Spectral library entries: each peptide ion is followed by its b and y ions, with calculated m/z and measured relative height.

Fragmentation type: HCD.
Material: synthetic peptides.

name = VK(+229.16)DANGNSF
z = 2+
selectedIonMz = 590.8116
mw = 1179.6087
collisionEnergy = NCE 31
166.086 (rel. int. 410) y(1), 253.118 (rel. int. 689) y(2), 322.202 (rel. int. 80) b(4)^2+, 407.735 (rel. int. 120) b(6)^2+, 457.334 (rel. int. 519) b(2),
508.272 (rel. int. 270) b(8)^2+, 572.361 (rel. int. 769) b(3), 643.398 (rel. int. 749) b(4), 757.441 (rel. int. 999) b(5), 814.462 (rel. int. 609) b(6),
928.505 (rel. int. 589) b(7)

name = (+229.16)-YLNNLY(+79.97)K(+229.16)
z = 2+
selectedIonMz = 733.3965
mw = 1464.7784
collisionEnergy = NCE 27
376.276 (rel. int. 450) y(1), 393.234 (rel. int. 999) b(1), 506.318 (rel. int. 829) b(2), 537.283 (rel. int. 70) y(6)^2+, 619.305 (rel. int. 360) y(2),
620.361 (rel. int. 490) b(3), 732.389 (rel. int. 430) y(3), 846.432 (rel. int. 370) y(4), 847.488 (rel. int. 240) b(5), 960.475 (rel. int. 490) y(5),
1073.559 (rel. int. 410) y(6), 1090.517 (rel. int. 160) b(6)

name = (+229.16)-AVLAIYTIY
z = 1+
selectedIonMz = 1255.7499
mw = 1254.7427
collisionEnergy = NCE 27
301.207 (rel. int. 40) b(1), 400.276 (rel. int. 140) b(2), 513.360 (rel. int. 250) b(3), 584.397 (rel. int. 609) b(4), 697.481 (rel. int. 999) b(5),
860.544 (rel. int. 649) b(6), 961.592 (rel. int. 629) b(7), 1074.676 (rel. int. 290) b(8)

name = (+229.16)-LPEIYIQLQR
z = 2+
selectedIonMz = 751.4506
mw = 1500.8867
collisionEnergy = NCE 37
175.119 (rel. int. 220) y(1), 303.178 (rel. int. 40) y(2), 343.254 (rel. int. 769) b(1), 416.262 (rel. int. 40) y(3), 440.307 (rel. int. 20) b(2),
544.320 (rel. int. 60) y(4), 569.350 (rel. int. 130) b(3), 657.404 (rel. int. 60) y(5), 682.434 (rel. int. 180) b(4), 820.468 (rel. int. 100) y(6),
845.497 (rel. int. 230) b(5), 933.552 (rel. int. 160) y(7), 958.581 (rel. int. 90) b(6), 1062.594 (rel. int. 60) y(8), 1086.640 (rel. int. 70) b(7),
1159.647 (rel. int. 999) y(9), 1199.724 (rel. int. 20) b(8)

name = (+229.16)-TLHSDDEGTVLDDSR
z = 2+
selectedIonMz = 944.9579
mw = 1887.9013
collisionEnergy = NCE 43
175.119 (rel. int. 200) y(1), 262.151 (rel. int. 999) y(2), 331.218 (rel. int. 450) b(1), 377.178 (rel. int. 270) y(3), 444.302 (rel. int. 270) b(2),
492.205 (rel. int. 30) y(4), 514.248 (rel. int. 40) b(7)^2+, 542.759 (rel. int. 70) b(8)^2+, 581.361 (rel. int. 90) b(3), 605.289 (rel. int. 40) y(5),
668.393 (rel. int. 30) b(4), 704.357 (rel. int. 20) y(6), 783.420 (rel. int. 40) b(5), 862.427 (rel. int. 80) y(8), 898.447 (rel. int. 70) b(6),
991.469 (rel. int. 90) y(9), 1027.489 (rel. int. 20) b(7), 1084.511 (rel. int. 20) b(8), 1106.496 (rel. int. 70) y(10), 1221.523 (rel. int. 20) y(11),
1308.555 (rel. int. 40) y(12), 1445.614 (rel. int. 20) y(13)

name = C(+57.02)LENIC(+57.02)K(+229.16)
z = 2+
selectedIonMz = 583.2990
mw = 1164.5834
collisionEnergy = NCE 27
274.122 (rel. int. 290) b(2), 376.276 (rel. int. 280) y(1), 403.165 (rel. int. 240) b(3), 446.742 (rel. int. 50) y(5)^2+, 517.208 (rel. int. 180) b(4),
536.306 (rel. int. 999) y(2), 630.292 (rel. int. 180) b(5), 649.390 (rel. int. 180) y(3), 763.433 (rel. int. 300) y(4), 892.476 (rel. int. 290) y(5)

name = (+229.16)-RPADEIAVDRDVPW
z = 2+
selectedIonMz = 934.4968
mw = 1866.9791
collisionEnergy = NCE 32
205.097 (rel. int. 307) y(1), 302.150 (rel. int. 461) y(2), 386.271 (rel. int. 768) b(1), 669.388 (rel. int. 845) b(4), 672.346 (rel. int. 538) y(5),
676.878 (rel. int. 77) b(10)^2+, 734.391 (rel. int. 999) b(11)^2+, 783.925 (rel. int. 230) b(12)^2+, 798.431 (rel. int. 77) b(5), 1196.647 (rel. int. 154) b(9),
1199.605 (rel. int. 230) y(10), 1482.722 (rel. int. 154) y(13)

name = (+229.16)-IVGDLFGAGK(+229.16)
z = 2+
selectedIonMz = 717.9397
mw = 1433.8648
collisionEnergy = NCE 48
343.254 (rel. int. 999) b(1), 376.276 (rel. int. 220) y(1), 433.297 (rel. int. 340) y(2), 442.323 (rel. int. 260) b(2), 499.344 (rel. int. 100) b(3),
504.334 (rel. int. 150) y(3), 561.356 (rel. int. 320) y(4), 614.371 (rel. int. 999) b(4), 708.424 (rel. int. 140) y(5), 727.455 (rel. int. 120) b(5),
821.508 (rel. int. 90) y(6), 874.524 (rel. int. 80) b(6), 931.545 (rel. int. 60) b(7), 936.535 (rel. int. 20) y(7), 993.557 (rel. int. 50) y(8),
1002.582 (rel. int. 10) b(8), 1092.625 (rel. int. 30) y(9)

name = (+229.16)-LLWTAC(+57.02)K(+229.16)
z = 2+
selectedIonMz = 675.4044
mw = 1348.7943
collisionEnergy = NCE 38
343.254 (rel. int. 999) b(1), 376.276 (rel. int. 300) y(1), 456.338 (rel. int. 699) b(2), 536.306 (rel. int. 270) y(2), 607.344 (rel. int. 320) y(3),
642.418 (rel. int. 250) b(3), 708.391 (rel. int. 400) y(4), 743.465 (rel. int. 140) b(4), 814.502 (rel. int. 70) b(5), 894.471 (rel. int. 340) y(5),
974.533 (rel. int. 30) b(6), 1007.555 (rel. int. 210) y(6)